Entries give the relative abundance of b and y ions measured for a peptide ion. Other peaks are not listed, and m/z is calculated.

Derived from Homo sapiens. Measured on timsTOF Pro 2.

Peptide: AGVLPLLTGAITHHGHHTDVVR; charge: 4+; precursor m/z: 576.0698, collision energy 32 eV
- 341.218 [0.318] = b4
- 373.256 [0.412] = y3
- 488.283 [0.407] = y4
- 529.268 [0.739] = y9²⁺
- 589.330 [0.427] = y5
- 597.797 [0.569] = y10²⁺
- 648.321 [0.493] = y11²⁺
- 691.401 [0.431] = b14²⁺
- 704.863 [0.640] = y12²⁺
- 726.389 [0.270] = y6
- 740.382 [0.332] = y13²⁺
- 768.893 [0.398] = y14²⁺
- 819.416 [1.000] = y15²⁺
- 863.448 [0.346] = y7
- 875.958 [0.242] = y16²⁺
- 920.470 [0.919] = y8
- 981.027 [0.749] = y18²⁺
- 1057.529 [0.341] = y9
- 1194.588 [0.299] = y10

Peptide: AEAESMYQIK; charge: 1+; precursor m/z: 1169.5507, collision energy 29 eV
- 388.255 [0.739] = y3
- 551.319 [1.000] = y4
- 769.391 [0.640] = y6
- 782.303 [0.937] = b7
- 910.361 [0.757] = b8

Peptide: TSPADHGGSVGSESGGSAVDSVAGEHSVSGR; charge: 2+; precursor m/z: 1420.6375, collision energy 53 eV
- 810.338 [0.969] = b9
- 828.396 [1.000] = y8
- 899.433 [0.521] = y9
- 966.428 [0.602] = b11
- 1085.533 [0.816] = y11

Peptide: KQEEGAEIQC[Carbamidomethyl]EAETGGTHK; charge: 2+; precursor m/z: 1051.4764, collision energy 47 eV
- 515.246 [0.879] = b4
- 800.390 [1.000] = y8
- 929.432 [0.302] = y9
- 1089.463 [0.195] = y10
- 1302.563 [0.282] = b11
- 1459.648 [0.443] = y13

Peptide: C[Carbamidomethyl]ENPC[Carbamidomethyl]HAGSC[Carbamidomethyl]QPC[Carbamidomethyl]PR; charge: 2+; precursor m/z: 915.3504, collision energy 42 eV
- 404.123 [0.606] = b3
- 529.255 [0.673] = y4
- 798.266 [0.548] = b6
- 817.344 [1.000] = y6
- 869.303 [0.808] = b7
- 961.398 [0.961] = y8
- 1032.435 [0.529] = y9
- 1169.494 [0.414] = y10

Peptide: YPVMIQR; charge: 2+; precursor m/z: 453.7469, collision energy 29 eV
- 261.123 [0.431] = b2
- 303.178 [0.392] = y2
- 416.262 [0.300] = y3
- 547.302 [1.000] = y4
- 646.370 [0.550] = y5
- 743.423 [0.350] = y6

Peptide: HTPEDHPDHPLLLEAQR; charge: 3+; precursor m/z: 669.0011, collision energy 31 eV
- 533.720 [0.420] = b9²⁺
- 580.236 [0.361] = b5
- 713.383 [1.000] = y12²⁺
- 729.425 [0.414] = y6
- 835.418 [0.787] = y14²⁺
- 883.945 [0.391] = y15²⁺
- 929.375 [0.201] = b8
- 939.562 [0.562] = y8
- 1076.621 [0.118] = y9

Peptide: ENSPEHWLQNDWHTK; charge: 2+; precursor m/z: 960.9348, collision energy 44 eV
- 557.220 [1.000] = b5
- 571.299 [0.718] = y4
- 686.326 [0.900] = y5
- 694.279 [0.627] = b6
- 800.369 [0.191] = y6
- 880.358 [0.391] = b7
- 1227.591 [0.982] = y9